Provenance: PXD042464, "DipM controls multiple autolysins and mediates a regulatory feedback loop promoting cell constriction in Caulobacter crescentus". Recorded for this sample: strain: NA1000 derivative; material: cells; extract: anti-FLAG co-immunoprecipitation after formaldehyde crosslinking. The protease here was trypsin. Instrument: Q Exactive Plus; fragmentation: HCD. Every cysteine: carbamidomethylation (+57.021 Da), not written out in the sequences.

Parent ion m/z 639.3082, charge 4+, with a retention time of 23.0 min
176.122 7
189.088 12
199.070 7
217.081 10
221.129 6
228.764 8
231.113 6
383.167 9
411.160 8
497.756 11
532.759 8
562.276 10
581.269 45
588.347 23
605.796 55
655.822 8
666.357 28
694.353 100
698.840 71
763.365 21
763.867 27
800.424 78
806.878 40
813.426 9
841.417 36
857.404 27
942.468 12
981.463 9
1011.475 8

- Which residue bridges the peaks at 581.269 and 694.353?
  The gap amounts to 113.084; the matching residue is leucine or isoleucine (L/I) at residue mass 113.084.

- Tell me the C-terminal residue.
  Arginine, written R.

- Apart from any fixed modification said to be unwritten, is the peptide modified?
  The answer is no.

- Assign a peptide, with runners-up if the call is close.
  SRSSYIFTSESVSEGHPDKVADR - 0.99

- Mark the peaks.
  588.347: y(5) | 800.424: y(7) | 497.756: y(9)^2 | 562.276: y(10)^2 | 605.796: y(11)^2 | 698.840: y(13)^2 | 763.365: y(14)^2 | 806.878: y(15)^2 | 857.404: y(16)^2 | 581.269: b(5) | 694.353: b(6) | 841.417: b(7) | 942.468: b(8) | 1011.475: b(9)-H2O | 666.357: a(6) | 813.426: a(7) | 189.088: TS internal | 199.070: SE-H2O internal | 217.081: SE internal | 411.160: SEGH internal | 763.867: y(14)^2 iso1

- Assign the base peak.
  m/z 694.353 is due to b(6), that is, the first 6 residues (SRSSYI), charge 1+.

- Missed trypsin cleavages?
  2: after R2 and K19.

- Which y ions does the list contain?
  y5, y7, y9, y10, y11, y13, y14, y15 and y16.

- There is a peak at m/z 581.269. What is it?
  m/z: 581.269 | Ion: b(5) | Description: the first 5 residues (SRSSY), charge 1+